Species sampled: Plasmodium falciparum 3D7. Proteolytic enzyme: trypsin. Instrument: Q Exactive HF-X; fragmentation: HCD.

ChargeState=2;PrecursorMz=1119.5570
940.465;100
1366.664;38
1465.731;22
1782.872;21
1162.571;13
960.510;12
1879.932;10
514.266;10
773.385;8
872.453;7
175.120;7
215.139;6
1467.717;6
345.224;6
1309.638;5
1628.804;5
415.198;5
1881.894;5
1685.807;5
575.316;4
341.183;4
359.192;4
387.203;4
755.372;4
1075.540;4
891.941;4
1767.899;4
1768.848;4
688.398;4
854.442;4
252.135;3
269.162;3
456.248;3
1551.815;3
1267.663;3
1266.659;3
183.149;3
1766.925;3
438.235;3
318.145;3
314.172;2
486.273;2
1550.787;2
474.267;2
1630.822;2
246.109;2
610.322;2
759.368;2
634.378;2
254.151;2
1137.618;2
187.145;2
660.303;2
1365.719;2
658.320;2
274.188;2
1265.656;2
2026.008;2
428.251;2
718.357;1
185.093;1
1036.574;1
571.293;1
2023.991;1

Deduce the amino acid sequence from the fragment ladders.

From precursor m/z 1119.5570 and charge 2+, the neutral mass comes to 2237.099 Da.

y ladder, read from the C-terminal end, beginning with water plus a proton (19.018):
y1 175.120: +156.102 = R
y2 274.188: +99.068 = V
y3 345.224: +71.036 = A
y4 474.267: +129.043 = E
y5 575.316: +101.049 = T
y6 688.398: +113.082 = L/I
y? 960.510: +272.112 = an unresolved gap
y? 1075.540: +115.030 = D
y? 1162.571: +87.031 = S
y? 1309.638: +147.067 = F
y? 1366.664: +57.026 = G
y? 1465.731: +99.067 = V
y? 1628.804: +163.073 = Y
y? 1685.807: +57.003 = G
y? 1782.872: +97.065 = P
y? 1879.932: +97.060 = P
y? 2023.991: +144.059 = tentatively G + S, order unknown
Delta mass, final y ion to intact peptide (MH+): 214.12 = tentatively L/I + T, order unknown

b ions, from the N-terminus, starting at a proton (1.007):
b2 215.139: +214.132 = tentatively L/I + T, order unknown
b4 359.192: +144.053 = tentatively G + S, order unknown
b5 456.248: +97.056 = P
b7 610.322: +154.074 = tentatively G + P, order unknown
b8 773.385: +163.063 = Y
b9 872.453: +99.068 = V

Reading, N- to C-terminus: [gap 214.132][gap 144.053]PPGYVGFSD[gap 272.112]LTEAVR (unresolved stretches are given as masses). I and L are not distinguished.

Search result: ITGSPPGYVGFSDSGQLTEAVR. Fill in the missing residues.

IT weighs 214.132, for the gap of 214.132.
GS weighs 144.053, for the gap of 144.053.
SGQ weighs 272.112, for the gap of 272.112.
Its calculated mass is 2237.096 Da, and the precursor gives 2237.099.

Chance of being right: 99%
Ion assignments: 175.120 is y1; 274.188 is y2; 345.224 is y3; 474.267 is y4; 575.316 is y5; 688.398 is y6; 960.510 is y9; 1075.540 is y10; 1162.571 is y11; 1309.638 is y12; 1366.664 is y13; 1465.731 is y14; 1628.804 is y15; 1685.807 is y16; 1782.872 is y17; 891.941 is y17^2; 1879.932 is y18; 940.465 is y18^2; 2023.991 is y20; 215.139 is b2; 359.192 is b4; 456.248 is b5; 610.322 is b7; 773.385 is b8; 872.453 is b9; 254.151 is b3-H2O; 341.183 is b4-H2O; 438.235 is b5-H2O; 755.372 is b8-H2O; 854.442 is b9-H2O; 187.145 is a2; 428.251 is a5; 185.093 is int(SP); 246.109 is int(TGS); 252.135 is int(PPG); 318.145 is int(PGY); 415.198 is int(PPGY); 514.266 is int(PPGYV); 571.293 is int(PPGYVG)